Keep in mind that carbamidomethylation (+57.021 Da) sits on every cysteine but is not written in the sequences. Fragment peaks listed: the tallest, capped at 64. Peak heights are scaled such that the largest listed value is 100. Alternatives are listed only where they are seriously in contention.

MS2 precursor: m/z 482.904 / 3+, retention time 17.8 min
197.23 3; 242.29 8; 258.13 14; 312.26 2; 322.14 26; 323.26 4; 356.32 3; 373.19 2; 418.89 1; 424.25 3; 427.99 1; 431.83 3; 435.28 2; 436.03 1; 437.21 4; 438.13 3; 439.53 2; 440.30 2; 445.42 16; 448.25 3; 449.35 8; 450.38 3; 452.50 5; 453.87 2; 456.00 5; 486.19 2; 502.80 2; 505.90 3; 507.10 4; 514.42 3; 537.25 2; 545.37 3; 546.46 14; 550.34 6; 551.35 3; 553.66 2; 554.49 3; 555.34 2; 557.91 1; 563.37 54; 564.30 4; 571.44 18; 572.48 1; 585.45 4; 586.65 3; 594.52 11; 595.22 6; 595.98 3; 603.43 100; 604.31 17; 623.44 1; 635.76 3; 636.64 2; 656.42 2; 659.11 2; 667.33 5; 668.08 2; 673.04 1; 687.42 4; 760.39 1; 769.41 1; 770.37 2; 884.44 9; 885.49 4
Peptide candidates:
- LKNSTSEHIDM[+15.9949]R	high, 99%
Monoisotopic mass: 1445.6933 Da | Bond coverage: 9 of 11 | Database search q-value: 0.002 | Source protein: Penicillin-binding protein activator LpoB (MXAN_5684, Q1D0K1) | Residues whose order the peaks leave open: S6-E7, M11-R12
Peak annotations: y2 at 322.14; y3 at 437.21; y4 at 550.34; y5 at 687.42; y7++ at 452.50; y8++ at 502.80; y9++ at 546.46; y10++ at 603.43; y11++ at 667.33; y11+++ at 445.42; b2 at 242.29; b3 at 356.32; b8++ at 449.35; b9++ at 505.90; b10++ at 563.37; y10-H2O++ at 594.52

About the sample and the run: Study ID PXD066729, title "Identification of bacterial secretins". Recorded for this sample: organism: Oscillatoria lutea; material: cell envelope. Peptides were generated by digestion with trypsin. Acquired on LTQ Orbitrap Elite with CID. Fragments were measured at unit resolution, so match them within 0.5 m/z.